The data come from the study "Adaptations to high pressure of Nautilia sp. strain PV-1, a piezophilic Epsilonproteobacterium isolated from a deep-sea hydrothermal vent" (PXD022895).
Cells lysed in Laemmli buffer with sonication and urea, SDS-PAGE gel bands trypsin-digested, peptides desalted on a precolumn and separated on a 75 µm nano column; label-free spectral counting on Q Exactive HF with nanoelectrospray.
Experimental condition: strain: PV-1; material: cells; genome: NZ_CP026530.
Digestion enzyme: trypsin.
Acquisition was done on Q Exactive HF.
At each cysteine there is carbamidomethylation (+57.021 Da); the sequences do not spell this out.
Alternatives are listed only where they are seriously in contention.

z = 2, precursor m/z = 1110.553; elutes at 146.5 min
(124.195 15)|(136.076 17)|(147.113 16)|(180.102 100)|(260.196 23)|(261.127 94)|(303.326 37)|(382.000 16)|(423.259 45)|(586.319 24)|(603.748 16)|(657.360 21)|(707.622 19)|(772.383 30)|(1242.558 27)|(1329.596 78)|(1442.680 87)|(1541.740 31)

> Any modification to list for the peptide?
Yes. Modification(s): oxidation on M2.

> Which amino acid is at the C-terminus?
K (lysine).

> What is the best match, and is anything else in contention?
IM[Oxidation]LGTFVLSSGYYDAYYLK
Conf.: almost certain

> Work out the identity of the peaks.
immonium Y 136.08; y(1)+ 147.11; y(2)+ 260.20; b(2)+ 261.13; y(3)+ 423.26; y(4)+ 586.32; y(5)+ 657.36; y(6)+ 772.38; y(10)+ 1242.56; y(11)+ 1329.60; y(12)+ 1442.68; y(13)+ 1541.74

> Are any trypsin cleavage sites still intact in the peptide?
Missed cleavages: none.